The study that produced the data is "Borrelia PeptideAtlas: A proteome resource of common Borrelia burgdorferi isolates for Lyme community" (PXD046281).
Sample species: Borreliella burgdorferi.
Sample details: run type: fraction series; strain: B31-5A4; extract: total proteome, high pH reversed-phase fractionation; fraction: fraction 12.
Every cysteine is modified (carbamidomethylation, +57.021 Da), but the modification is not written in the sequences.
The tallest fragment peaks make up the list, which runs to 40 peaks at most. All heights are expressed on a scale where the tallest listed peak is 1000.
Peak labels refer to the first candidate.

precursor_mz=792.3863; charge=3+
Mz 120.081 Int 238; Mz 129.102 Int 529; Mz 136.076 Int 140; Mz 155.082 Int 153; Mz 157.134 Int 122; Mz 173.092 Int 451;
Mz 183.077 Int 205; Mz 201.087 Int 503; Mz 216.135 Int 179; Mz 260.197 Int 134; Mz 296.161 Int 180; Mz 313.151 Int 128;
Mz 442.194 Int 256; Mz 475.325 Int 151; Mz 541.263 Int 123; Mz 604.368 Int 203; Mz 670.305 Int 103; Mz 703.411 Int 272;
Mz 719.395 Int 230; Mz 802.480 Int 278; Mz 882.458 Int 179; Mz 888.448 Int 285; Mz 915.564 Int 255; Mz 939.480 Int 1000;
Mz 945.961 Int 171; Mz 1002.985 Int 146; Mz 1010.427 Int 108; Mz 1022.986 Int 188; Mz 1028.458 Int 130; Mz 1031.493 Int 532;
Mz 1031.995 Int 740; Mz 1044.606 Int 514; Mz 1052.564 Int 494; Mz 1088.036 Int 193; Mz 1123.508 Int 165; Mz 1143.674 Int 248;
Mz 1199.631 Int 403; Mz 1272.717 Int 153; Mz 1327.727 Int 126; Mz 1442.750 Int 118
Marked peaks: y2 +IK at 260.197, y4 +SK at 475.325, y5 +E at 604.368, y6 +D at 719.395, y7 +Y at 882.458, y8 +G at 939.480, y9 +L at 1052.564, y10 +F at 1199.631, y11 +K at 1327.727, y12 +N[+0.9840] at 1442.750, y15^2+ +GEF at 888.448, y16^2+ +D at 945.961, y17^2+ +N at 1002.985, y18^2+ +G at 1031.493, y19^2+ +L at 1088.036, b2 +EA at 201.087, y1-H2O at 129.102, y18-NH3^2+ at 1022.986, b2-H2O at 183.077, b3-H2O at 296.161, a2 at 173.092, SK internal at 216.135, imm(F) at 120.081, imm(Y) at 136.076, y18^2+ iso1 at 1031.995
Interpretation: EALGNDGEFN[+0.9840]KFLGYDESKIK [99%]
Mods: deamidation on N10 | Calculated mass: 2374.1329 Da | Explained intensity: 72% | Order not fixed by the main ion series: E1-A2, G7-F9, S18-K19, I20-K21